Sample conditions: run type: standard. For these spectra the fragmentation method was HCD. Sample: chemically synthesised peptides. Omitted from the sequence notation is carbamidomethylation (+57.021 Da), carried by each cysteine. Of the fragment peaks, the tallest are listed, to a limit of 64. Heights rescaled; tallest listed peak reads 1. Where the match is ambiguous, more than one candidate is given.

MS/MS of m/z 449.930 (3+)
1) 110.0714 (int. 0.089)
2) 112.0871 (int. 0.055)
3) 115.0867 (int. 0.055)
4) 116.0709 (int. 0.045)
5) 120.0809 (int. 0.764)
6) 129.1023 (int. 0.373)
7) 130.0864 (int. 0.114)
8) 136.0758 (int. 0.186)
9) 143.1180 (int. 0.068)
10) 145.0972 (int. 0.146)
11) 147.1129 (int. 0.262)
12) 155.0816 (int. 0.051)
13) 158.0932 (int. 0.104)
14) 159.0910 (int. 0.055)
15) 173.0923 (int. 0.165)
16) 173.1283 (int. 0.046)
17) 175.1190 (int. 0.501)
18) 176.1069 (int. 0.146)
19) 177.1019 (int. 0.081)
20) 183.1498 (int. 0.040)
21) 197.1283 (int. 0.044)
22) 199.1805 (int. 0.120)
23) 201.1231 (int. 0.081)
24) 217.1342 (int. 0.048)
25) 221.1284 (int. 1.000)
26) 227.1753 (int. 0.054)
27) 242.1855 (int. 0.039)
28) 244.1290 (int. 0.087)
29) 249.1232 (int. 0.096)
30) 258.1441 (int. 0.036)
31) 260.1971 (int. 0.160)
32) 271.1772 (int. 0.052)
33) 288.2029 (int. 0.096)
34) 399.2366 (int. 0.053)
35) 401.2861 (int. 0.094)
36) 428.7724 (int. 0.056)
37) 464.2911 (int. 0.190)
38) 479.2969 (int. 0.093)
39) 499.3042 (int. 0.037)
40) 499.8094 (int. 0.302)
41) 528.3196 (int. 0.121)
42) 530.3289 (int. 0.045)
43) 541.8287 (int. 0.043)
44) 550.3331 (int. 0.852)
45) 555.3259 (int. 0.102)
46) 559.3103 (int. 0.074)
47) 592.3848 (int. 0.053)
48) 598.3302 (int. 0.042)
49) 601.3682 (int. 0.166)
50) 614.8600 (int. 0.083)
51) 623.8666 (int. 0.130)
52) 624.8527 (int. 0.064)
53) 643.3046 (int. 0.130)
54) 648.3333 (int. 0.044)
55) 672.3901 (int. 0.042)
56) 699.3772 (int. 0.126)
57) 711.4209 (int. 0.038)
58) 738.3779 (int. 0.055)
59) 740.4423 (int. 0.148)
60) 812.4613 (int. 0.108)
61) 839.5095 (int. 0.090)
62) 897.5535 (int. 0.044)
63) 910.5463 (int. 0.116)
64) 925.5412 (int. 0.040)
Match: TFTAAVRAELIR
Assignment confidence: 0.99
Molecular formula: C60H102N18O17
Theoretical neutral mass: 1346.7670 Da
Matched intensity: 63%
Bond coverage: 10 of 11
Order not fixed by the main ion series: V6-R7
Marked peaks: 175.1190: y1+ | 288.2029: y2+ | 401.2861: y3+ | 530.3289: y4+ | 601.3682: y5+ | 428.7724: y7++ | 464.2911: y8++ | 499.8094: y9++ | 550.3331: y10++ | 623.8666: y11++ | 249.1232: b2+ | 158.0932: y1-NH3+ | 271.1772: y2-NH3+ | 740.4423: y6-NH3+ | 839.5095: y7-NH3+ | 910.5463: y8-NH3+ | 614.8600: y11-H2O++ | 221.1284: a2+ | 145.0972: internal TA-CO | 155.0816: internal TA-H2O | 173.0923: internal TA | 199.1805: internal LI-CO | 227.1753: internal LI | 244.1290: internal TAA | 112.0871: imm. R-NH3 | 120.0809: imm. F